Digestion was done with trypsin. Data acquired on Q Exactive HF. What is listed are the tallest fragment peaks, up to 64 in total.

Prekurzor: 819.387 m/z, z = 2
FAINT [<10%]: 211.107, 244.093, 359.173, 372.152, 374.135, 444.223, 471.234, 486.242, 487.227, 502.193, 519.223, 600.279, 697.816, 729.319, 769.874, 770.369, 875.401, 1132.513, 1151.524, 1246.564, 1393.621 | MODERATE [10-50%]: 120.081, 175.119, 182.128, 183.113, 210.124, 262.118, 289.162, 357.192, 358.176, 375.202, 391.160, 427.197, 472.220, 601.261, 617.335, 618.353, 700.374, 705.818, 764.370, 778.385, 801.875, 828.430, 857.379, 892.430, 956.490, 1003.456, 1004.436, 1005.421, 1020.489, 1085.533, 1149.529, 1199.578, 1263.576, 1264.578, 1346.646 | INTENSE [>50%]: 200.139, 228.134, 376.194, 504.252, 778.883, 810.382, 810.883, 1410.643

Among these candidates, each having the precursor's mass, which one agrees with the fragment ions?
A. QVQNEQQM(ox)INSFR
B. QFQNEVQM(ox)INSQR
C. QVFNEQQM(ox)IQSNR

C - QVFNEQQM(ox)IQSNR. Tally of matched b and y ions: 4 for A, 5 for B and 14 for C.

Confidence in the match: 0.99
Labelled peaks:
120.081,imm F
175.119,y1
200.139,a2
210.124,b2-H2O
211.107,b2-NH3
228.134,b2
244.093,internal NE
262.118,internal FN
289.162,y2
357.192,b3-H2O
358.176,b3-NH3
372.152,internal NEQ
375.202,b3
376.194,y3
391.160,internal FNE
471.234,b4-H2O
472.220,b4-NH3
486.242,y4-H2O
487.227,y4-NH3
504.252,y4
519.223,internal FNEQ
600.279,b5-H2O
601.261,b5-NH3
617.335,y5
700.374,y6-CH4SO
705.818,y11^2+
729.319,b6-NH3
764.370,y6
810.382,prec-H2O^2+
810.883,prec-NH3^2+
828.430,y7-CH4SO
857.379,b7-NH3
875.401,y7-NH3
892.430,y7
956.490,y8-CH4SO
1003.456,y8-NH3
1020.489,y8
1085.533,y9-CH4SO
1132.513,y9-NH3
1149.529,y9
1199.578,y10-CH4SO
1263.576,y10
1264.578,y10 13C
1346.646,y11-CH4SO
1393.621,y11-NH3
1410.643,y11